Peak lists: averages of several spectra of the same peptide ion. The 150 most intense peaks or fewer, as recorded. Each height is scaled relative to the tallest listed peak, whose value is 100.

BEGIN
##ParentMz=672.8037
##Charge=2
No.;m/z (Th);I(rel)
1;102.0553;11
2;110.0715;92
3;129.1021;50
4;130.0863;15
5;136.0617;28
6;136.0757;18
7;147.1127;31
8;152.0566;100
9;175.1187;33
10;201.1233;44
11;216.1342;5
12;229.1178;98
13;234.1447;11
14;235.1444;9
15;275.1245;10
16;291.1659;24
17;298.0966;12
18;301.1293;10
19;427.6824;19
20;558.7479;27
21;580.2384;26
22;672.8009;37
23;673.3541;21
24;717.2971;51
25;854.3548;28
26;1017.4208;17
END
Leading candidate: VEVYHHC[+57.0215]EGSK
Assignment confidence: very high
Modifications: carbamidomethylation on C7; Chemical formula: C57H85N17O19S; Calculated monoisotopic mass: 1343.5928 Da; Bonds covered: 8 of 10; Source protein: Adenylate cyclase (cyaA, P00936); Species: Escherichia coli; Stretches of unproven order: V1-E2, C7-E8
Peaks accounted for: 102.0553 E immonium, 110.0715 H immonium, 129.1021 y1-18, 130.0863 y1-17, 136.0757 Y immonium, 147.1127 y1, 201.1233 a2, 216.1342 y2-18, 229.1178 b2, 234.1447 y2, 275.1245 int(HH), 291.1659 y3, 298.0966 int(HC[+57.0215]), 301.1293 int(YH), 427.6824 y7^2+, 558.7479 y9^2+, 580.2384 y5, 672.8009 precursor^2+, 717.2971 y6, 854.3548 y7, 1017.4208 y8

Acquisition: Sample source (organism): Escherichia coli. Fragmented by HCD.